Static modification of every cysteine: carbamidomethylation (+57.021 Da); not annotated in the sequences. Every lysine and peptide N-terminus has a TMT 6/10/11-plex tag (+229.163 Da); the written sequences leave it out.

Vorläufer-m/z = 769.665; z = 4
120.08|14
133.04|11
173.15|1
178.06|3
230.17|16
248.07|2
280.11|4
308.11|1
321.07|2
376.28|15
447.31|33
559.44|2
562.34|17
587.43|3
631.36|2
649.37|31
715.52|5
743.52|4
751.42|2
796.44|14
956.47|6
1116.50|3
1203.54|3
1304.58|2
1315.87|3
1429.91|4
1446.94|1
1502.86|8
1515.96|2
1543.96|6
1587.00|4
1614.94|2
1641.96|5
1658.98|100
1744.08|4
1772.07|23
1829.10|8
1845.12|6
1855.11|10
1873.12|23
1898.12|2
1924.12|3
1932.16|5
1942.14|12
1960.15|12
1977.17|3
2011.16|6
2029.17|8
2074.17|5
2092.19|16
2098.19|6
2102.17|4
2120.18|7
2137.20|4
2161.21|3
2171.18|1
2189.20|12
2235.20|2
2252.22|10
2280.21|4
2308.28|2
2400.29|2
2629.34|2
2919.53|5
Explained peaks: 376.28 = y1 +K; 447.31 = y2 +A; 562.34 = y3 +D; 649.37 = y4 +S; 796.44 = y5 +F; 956.47 = y6 +C; 1116.50 = y7 +C; 1203.54 = y8 +S; 1304.58 = y9 +T; 587.43 = b1 +K; 743.52 = b3 +GV; 1315.87 = b6 +SQK; 1429.91 = b7 +N; 1543.96 = b8 +N; 1658.98 = b9 +D; 1772.07 = b10 +L; 1873.12 = b11 +T; 1960.15 = b12 +S; 2120.18 = b13 +C; 2280.21 = b14 +C; 2629.34 = b17 +FSD; 631.36 = y4-H2O; 1641.96 = b9-NH3; 1855.11 = b11-H2O; 1942.14 = b12-H2O; 2102.17 = b13-H2O; 559.44 = a1; 715.52 = a3; 1515.96 = a8; 1744.08 = a10; 1845.12 = a11; 1932.16 = a12; 2092.19 = a13; 2252.22 = a14; 248.07 = int. SC; 280.11 = int. CF-CO; 308.11 = int. CF; 321.07 = int. CC; 120.08 = immonium F; 133.04 = immonium C(cam); 230.17 = whole tag
Match: KGVSQKNNDLTSCCFSDAK
ID confidence: 99%
Alternatives: none found
PTMs: only the fixed ones; Elemental formula: C119[13C]16H223N31[15N]4O41S2; Monoisotopic mass: 3074.6300 Da; Explained intensity: 83%; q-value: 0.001; Protein's organism: Homo sapiens; Precursor neutral mass: 3074.631 Da; Stretches of unproven order: G2-V3, S4-K6

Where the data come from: The specimen is from Homo sapiens. Human iPSC-derived alveolar epithelial type 2 cells (iAEC2s) engineered with a doxycycline-inducible oncogenic KRAS G12D cassette were used to model the earliest events of lung adenocarcinoma initiation. Dox-exposed and vehicle-exposed cells were compared by TMT-labelled deep proteomics and phosphoproteomics; all eight samples were pooled in one TMT set, so every run holds both conditions. The proteins underwent trypsin digestion. The spectra were recorded on Q Exactive HF-X. The software merged each recognised isotope cluster into one peak at charge 1.